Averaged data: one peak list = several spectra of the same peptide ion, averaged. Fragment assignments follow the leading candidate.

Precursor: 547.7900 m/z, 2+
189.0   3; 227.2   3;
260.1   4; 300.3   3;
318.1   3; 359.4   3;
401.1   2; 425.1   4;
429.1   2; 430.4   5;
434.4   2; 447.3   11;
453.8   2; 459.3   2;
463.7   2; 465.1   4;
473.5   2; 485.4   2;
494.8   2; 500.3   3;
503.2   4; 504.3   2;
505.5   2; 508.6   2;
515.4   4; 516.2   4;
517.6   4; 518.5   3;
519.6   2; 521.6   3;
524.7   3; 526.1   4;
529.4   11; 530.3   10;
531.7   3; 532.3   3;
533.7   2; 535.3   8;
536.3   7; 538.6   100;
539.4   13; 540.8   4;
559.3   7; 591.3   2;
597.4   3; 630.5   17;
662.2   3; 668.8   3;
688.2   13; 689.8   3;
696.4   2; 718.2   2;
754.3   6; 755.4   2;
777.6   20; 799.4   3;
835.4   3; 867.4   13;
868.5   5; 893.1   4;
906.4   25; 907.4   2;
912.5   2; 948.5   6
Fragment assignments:
m/z 189.0: b2
m/z 260.1: y2
m/z 300.3: b3-H2O
m/z 318.1: b3
m/z 359.4: y3
m/z 430.4: y4
m/z 447.3: b4-H2O
m/z 465.1: b4
m/z 538.6: prec-H2O²⁺
m/z 559.3: y5
m/z 630.5: y6
m/z 777.6: y7
m/z 835.4: b8
m/z 906.4: y8
m/z 907.4: y8 13C
m/z 948.5: b9
Candidates, best first:
#1 STEFAEAVLK: 0.99
Chemical formula: C49H79N11O17
Bond coverage: 8 of 9
Protein's organism: Schizosaccharomyces pombe

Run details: The sample under study is from Schizosaccharomyces pombe. Method used for fragmentation: CID. Low-resolution MS/MS; allow 0.5 m/z on fragment masses.